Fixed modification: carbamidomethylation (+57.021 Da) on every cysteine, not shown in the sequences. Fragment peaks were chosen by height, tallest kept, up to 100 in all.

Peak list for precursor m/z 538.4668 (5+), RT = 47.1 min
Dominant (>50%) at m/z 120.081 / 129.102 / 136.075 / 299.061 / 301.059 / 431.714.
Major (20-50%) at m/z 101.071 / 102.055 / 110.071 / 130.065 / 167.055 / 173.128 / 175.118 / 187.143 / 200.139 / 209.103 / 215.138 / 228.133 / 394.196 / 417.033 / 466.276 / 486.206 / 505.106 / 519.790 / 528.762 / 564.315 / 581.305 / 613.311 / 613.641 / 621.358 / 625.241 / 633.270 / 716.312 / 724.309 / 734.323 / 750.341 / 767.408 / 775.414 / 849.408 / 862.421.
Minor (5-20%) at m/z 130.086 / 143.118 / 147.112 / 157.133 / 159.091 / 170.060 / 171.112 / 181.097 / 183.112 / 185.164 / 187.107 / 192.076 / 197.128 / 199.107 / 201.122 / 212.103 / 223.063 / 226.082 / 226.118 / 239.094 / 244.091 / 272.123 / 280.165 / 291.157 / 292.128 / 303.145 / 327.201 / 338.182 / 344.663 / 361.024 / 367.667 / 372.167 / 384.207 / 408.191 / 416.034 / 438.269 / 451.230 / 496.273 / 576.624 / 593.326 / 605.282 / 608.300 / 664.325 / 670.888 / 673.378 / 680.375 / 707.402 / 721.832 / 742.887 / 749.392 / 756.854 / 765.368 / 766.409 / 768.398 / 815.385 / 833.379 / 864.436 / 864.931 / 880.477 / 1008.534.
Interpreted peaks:
* 136.075 = imm(Y)
* 120.081 = imm(F)
* 750.341 = b14-H2O++
* 716.312 = b7-H2O+
* 209.103 = b2+
* 101.071 = imm(Q)
* 734.323 = b7+
* 767.408 = y6+
* 581.305 = y4+
* 110.071 = imm(H)
* 633.270 = b6+
* 175.118 = y1+
* 466.276 = y3+
* 102.055 = imm(E)
* 486.206 = b5+
* 680.375 = y5+
* 864.931 = y14++ 13C
* 605.282 = a6+
* 880.477 = y7+
* 742.887 = y12++
* 338.182 = y2+
* 1008.534 = y8+
* 372.167 = b3+
* 864.436 = y14++
* 291.157 = y4++
* 384.207 = y6++
* 749.392 = y6-H2O+
* 815.385 = b8-H2O+
* 367.667 = b7++
* 576.624 = y14+++
* 833.379 = b8+
* 408.191 = b8-H2O++
* 496.273 = y8-NH3++
Top candidate: AHYGGFTVQNEANKYQISVN[+0.9840]KYR (confidence 99%)
Calculated monoisotopic mass: 2687.3092 Da
Explained intensity: 34%
Backbone bonds with an ion: 16 of 22
Source protein: Fibrinogen beta chain (FGB, P02675)
Location: 354-376
Precursor neutral mass: 2687.298 Da
Order taken from the database: A1-H2, N10-E11, A12-Y15

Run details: Sample origin: Homo sapiens. Experimental condition: material: ejaculated spermatozoa. The peptides result from digestion with trypsin. MS2 fragmentation method: HCD.